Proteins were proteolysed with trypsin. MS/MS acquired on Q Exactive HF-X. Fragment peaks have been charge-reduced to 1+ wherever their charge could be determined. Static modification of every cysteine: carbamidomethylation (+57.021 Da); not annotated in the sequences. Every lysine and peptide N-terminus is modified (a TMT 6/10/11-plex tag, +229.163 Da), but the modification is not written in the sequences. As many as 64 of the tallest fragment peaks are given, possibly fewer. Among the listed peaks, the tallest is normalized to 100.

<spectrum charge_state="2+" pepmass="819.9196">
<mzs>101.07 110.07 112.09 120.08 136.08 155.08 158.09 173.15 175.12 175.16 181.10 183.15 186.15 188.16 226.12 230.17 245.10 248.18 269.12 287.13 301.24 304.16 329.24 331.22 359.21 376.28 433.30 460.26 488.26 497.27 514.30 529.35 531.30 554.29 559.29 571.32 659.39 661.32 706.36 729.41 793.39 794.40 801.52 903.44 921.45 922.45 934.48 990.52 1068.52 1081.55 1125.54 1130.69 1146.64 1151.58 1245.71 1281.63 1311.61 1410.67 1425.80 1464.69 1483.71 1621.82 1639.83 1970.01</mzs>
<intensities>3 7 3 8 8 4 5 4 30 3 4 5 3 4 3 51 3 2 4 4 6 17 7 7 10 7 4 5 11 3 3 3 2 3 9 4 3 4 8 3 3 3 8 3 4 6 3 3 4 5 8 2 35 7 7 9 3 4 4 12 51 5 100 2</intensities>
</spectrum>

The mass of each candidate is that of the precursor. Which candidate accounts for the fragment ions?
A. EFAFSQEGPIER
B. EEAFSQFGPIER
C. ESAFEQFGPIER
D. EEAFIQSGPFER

B fits best. The number of matched b and y ions is 7 for A, 13 for B, 10 for C and 7 for D.

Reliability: 99%
Assignments:
ion	m/z
y1	175.12
y2	304.16
y4	514.30
y5	571.32
y10	1151.58
b1	359.21
b2	488.26
b3	559.29
b4	706.36
b5	793.39
b6	921.45
b7	1068.52
b8	1125.54
y1-NH3	158.09
y2-NH3	287.13
y4-NH3	497.27
y5-NH3	554.29
b6-H2O	903.44
a1	331.22
a2	460.26
a3	531.30
Q immonium	101.07
R-NH3 immonium	112.09
F immonium	120.08
intact tag	230.17